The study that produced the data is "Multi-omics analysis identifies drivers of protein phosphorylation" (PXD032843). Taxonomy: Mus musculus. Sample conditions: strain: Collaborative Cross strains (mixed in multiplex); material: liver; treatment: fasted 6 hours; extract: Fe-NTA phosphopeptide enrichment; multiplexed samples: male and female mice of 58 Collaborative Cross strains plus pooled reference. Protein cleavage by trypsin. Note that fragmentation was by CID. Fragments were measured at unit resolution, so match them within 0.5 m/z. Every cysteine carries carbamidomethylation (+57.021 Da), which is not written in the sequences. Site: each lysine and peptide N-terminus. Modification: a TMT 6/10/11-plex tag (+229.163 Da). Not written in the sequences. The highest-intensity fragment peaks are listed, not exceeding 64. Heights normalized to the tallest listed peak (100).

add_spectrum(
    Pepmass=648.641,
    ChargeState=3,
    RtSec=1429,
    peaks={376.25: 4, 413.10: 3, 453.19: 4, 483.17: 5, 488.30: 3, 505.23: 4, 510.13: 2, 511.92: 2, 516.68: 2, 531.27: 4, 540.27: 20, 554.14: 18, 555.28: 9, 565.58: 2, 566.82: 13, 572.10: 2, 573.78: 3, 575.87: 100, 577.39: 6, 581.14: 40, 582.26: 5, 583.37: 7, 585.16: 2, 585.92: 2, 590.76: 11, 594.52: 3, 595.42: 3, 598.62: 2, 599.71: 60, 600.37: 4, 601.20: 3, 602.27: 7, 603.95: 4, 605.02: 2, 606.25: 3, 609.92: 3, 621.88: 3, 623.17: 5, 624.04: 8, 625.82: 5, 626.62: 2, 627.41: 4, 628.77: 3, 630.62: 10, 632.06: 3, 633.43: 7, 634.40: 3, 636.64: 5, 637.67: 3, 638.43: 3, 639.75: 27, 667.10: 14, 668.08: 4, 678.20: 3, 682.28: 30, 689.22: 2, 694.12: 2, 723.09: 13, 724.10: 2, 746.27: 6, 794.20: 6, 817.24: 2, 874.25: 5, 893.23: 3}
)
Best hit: GPGPEPEEGAAAAPAS(ph)AR
Certainty: highly likely
Mods: phosphorylation on S16; Formula: C76[13C]4H128N22[15N]O31P; Calculated monoisotopic mass: 1942.8989 Da; Matched intensity: 60%; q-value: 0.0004; From protein: non-specific serine/threonine protein kinase (Mapkapk2, A0A4P3APB9); Protein positions: 25-42; Measured neutral mass: 1942.901 Da; Order taken from the database: G1-E5, E8-G9, P14-R18
Labelled peaks: 581.14: y5 | 723.09: y7 +AA | 794.20: y8 +A | 590.76: y12^2+ | 639.75: y13^2+ +P | 667.10: b5 | 893.23: b7 +PE | 540.27: b9^2+ +EG | 575.87: b10^2+ +A | 682.28: b13^2+ +AAA | 483.17: y5-98 | 554.14: y6-98 | 566.82: b10-18^2+ | 630.62: y13-17^2+ or y13-18^2+ | 555.28: y6-98 isotope | 582.26: y5 isotope | 668.08: b5 isotope | 724.10: y7 isotope